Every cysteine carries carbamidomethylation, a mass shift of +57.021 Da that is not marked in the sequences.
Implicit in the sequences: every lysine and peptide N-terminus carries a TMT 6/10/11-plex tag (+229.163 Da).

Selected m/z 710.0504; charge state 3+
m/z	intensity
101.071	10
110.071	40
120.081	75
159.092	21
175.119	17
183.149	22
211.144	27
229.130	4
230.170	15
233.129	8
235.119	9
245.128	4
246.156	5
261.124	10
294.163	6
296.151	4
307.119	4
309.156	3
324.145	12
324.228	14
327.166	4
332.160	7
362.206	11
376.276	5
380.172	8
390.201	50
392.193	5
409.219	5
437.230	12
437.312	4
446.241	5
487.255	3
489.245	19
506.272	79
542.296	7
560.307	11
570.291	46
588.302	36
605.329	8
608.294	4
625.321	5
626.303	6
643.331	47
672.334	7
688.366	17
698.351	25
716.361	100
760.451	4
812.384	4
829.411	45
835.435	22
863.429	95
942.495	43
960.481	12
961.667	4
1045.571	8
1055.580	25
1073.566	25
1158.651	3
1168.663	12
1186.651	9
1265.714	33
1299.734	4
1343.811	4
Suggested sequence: CPTQFPLILWHPYAR (prob. 99%)
Modified residues: only the fixed ones
Calculated mass: 2127.1291 Da
Backbone bonds with an ion: 14 of 14
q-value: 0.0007
Observed mass: 2127.129 Da
Stretches of unproven order: none
Matched peaks:
175.119: y1
246.156: y2
409.219: y3
506.272: y4
643.331: y5
829.411: y6
942.495: y7
1055.580: y8
1168.663: y9
1265.714: y10
390.201: b1
487.255: b2
588.302: b3
716.361: b4
863.429: b5
960.481: b6
1073.566: b7
1186.651: b8
1299.734: b9
229.130: y2-NH3
392.193: y3-NH3
489.245: y4-NH3
245.128: y4-NH3²⁺
626.303: y5-NH3
812.384: y6-NH3
570.291: b3-H2O
698.351: b4-H2O
362.206: a1
560.307: a3
688.366: a4
835.435: a5
1045.571: a7
1158.651: a8
183.149: int PL-CO
211.144: int PL
233.129: int PY-CO
235.119: int HP
261.124: int PY
296.151: int WH-CO
309.156: int PTQ-H2O
324.145: int WH
324.228: int PLI
327.166: int PTQ
332.160: int PYA
437.230: int LWH
437.312: int PLIL
760.451: int PLILWH
101.071: imm. Q
110.071: imm. H
120.081: imm. F
159.092: imm. W
230.170: whole tag

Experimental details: Species of origin: Homo sapiens. Sample details: material: esophageal biopsy; multiplexed: Barrett's esophagus, paired adjacent normal and non-Barrett's control biopsies. The protein sample was treated with trypsin for digestion. Data were collected on Q Exactive HF-X. Peaks come from MaxQuant's processed lists, in which most multiply charged fragments are given as 1+.